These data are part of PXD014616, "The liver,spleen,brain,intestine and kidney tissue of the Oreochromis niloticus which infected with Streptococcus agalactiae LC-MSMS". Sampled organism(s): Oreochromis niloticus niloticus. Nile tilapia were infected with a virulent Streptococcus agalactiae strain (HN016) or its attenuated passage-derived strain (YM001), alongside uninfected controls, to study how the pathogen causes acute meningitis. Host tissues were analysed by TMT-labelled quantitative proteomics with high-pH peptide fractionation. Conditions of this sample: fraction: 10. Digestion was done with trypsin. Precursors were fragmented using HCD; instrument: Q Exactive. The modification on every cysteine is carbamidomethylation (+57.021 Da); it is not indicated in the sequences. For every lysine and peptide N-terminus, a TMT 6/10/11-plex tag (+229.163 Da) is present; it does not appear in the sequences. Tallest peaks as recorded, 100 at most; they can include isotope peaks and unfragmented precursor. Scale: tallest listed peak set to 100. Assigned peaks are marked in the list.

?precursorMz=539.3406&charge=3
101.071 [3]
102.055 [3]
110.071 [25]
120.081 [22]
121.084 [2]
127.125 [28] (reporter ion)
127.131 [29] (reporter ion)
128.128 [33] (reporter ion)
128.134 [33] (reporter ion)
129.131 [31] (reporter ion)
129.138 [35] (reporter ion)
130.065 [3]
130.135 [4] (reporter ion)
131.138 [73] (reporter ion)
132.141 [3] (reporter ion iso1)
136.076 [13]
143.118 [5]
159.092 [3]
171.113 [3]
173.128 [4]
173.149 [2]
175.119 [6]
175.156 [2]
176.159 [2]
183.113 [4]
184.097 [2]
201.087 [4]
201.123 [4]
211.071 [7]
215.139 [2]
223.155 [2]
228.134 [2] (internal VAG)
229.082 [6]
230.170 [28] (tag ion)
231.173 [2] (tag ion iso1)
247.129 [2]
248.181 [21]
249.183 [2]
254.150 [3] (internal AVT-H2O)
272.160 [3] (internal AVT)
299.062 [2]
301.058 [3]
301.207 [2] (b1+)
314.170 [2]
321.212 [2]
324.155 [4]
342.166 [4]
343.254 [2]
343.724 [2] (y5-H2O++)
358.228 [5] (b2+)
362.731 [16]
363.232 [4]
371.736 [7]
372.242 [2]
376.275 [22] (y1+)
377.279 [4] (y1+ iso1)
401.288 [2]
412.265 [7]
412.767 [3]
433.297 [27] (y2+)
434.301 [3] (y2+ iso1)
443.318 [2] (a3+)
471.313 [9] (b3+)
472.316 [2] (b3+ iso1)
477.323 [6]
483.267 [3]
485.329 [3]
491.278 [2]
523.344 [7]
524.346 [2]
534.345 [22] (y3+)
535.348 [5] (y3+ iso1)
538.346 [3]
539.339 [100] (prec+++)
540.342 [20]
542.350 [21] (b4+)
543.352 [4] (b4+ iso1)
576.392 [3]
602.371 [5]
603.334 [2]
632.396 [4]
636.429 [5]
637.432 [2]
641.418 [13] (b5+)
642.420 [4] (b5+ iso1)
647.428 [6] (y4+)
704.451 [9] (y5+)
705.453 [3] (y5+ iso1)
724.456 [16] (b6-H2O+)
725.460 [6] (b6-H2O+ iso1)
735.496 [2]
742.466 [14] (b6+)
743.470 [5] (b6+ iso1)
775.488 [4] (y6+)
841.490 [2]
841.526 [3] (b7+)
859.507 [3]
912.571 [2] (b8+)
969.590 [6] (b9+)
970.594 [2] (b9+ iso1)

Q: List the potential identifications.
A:
* AGIAVTVAGLTGK, 0.99

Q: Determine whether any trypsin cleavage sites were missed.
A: Missed cleavages: none.

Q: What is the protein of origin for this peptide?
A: protein deglycase (PARK7, A0A669D8K1), residues 36 to 48.